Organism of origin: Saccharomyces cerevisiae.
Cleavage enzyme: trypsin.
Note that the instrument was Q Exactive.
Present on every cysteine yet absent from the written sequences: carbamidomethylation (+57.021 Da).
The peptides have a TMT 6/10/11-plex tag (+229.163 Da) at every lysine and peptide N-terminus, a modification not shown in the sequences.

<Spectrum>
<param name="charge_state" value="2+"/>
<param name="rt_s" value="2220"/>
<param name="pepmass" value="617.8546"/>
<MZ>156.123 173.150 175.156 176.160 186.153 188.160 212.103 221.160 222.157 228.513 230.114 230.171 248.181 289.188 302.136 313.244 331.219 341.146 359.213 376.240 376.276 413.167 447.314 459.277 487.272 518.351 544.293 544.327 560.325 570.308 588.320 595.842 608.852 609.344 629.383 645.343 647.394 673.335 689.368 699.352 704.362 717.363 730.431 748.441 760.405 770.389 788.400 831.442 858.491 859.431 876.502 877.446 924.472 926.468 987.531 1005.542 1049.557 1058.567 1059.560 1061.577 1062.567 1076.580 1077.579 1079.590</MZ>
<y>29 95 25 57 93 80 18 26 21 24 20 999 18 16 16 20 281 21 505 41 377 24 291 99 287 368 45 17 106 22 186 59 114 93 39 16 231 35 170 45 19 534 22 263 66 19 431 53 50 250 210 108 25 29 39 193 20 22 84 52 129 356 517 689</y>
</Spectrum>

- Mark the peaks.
  376.276,y1
447.314,y2
518.351,y3
647.394,y4
748.441,y5
876.502,y6
359.213,b1
487.272,b2
588.320,b3
717.363,b4
788.400,b5
859.431,b6
629.383,y4-18
730.431,y5-18
858.491,y6-18
570.308,b3-18
699.352,b4-18
770.389,b5-18
331.219,a1
459.277,a2
560.325,a3
689.368,a4
760.405,a5
831.442,a6
608.852,precursor-18^2
609.344,precursor-17^2
212.103,internal QT-18
230.114,internal QT
302.136,internal TEA
230.171,whole tag

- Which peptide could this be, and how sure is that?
  - EQTEAAK (very high)

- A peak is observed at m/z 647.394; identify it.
  Identity of m/z 647.394: y4 - the last 4 residues (EAAK), charge 1+.